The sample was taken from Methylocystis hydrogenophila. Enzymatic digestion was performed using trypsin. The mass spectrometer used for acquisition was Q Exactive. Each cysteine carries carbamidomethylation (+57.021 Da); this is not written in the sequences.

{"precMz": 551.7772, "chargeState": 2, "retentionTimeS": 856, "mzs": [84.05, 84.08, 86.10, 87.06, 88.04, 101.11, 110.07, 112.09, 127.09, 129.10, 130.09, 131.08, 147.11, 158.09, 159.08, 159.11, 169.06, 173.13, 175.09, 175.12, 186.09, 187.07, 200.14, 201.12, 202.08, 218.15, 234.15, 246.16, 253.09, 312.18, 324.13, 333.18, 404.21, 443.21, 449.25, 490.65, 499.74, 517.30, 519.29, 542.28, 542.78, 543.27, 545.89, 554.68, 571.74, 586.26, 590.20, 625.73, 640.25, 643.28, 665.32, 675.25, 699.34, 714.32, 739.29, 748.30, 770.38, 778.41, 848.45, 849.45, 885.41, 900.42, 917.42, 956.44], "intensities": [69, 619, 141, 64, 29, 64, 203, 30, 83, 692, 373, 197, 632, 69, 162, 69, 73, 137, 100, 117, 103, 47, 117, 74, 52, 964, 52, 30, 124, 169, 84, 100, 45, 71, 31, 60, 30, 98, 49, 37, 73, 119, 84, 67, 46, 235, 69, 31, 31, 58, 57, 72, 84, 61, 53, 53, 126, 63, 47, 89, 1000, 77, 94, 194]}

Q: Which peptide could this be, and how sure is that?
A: NAREDIADAK
Estimated confidence: near certain, 99%

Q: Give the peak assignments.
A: imm(E-H2O) (84.05); imm(K-NH3) (84.08); imm(L/I) (86.10); a1+ (87.06); imm(D) (88.04); imm(K) (101.11); imm(R-NH3) (112.09); y1-H2O+ (129.10); y1-NH3+ (130.09); y1+ (147.11); a2+ (158.09); int AD-CO (159.08); b2-NH3+ (169.06); b2+ (186.09); int AD (187.07); y2-H2O+ (200.14); y2-NH3+ (201.12); y2+ (218.15); y3+ (333.18); y4+ (404.21); b8++ (443.21); y5+ (517.30); precursor-H2O++ (542.78); precursor-NH3++ (543.27); b5+ (586.26); b6+ (699.34); b7+ (770.38); b8+ (885.41); b9+ (956.44)